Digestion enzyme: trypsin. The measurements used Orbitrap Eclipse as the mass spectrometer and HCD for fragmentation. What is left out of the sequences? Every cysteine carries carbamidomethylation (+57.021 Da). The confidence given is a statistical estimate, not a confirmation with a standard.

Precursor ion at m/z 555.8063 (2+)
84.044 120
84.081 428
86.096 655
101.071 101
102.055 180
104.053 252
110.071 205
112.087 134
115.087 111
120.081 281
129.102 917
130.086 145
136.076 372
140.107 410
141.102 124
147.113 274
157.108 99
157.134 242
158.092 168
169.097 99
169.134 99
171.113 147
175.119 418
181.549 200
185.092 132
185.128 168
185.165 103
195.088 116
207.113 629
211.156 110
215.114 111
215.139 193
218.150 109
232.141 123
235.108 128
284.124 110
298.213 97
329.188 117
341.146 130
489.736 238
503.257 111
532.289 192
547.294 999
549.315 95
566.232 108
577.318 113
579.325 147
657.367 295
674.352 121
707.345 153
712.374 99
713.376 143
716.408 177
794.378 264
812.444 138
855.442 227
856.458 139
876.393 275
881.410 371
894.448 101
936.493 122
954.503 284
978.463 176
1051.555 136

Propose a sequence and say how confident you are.
RVFEK[+56.0262]YGR, probability 90%

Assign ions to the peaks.
immonium E-H2O 84.044
immonium E 102.055
immonium R-NH3 112.087
immonium F 120.081
immonium Y 136.076
y1-H2O 157.108
y1-NH3 158.092
y1 175.119
y2-NH3 215.114
y2 232.141
b4 532.289
precursor-NH3++ 547.294
y4 579.325
b5 716.408
y6 855.442
b7 936.493
y7 954.503

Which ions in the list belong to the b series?
b4, b5 and b7.

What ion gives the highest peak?
m/z 547.294 is due to precursor-NH3++, that is, the whole peptide after loss of ammonia.

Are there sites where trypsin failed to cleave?
Missed cleavage count: 1; located after R1.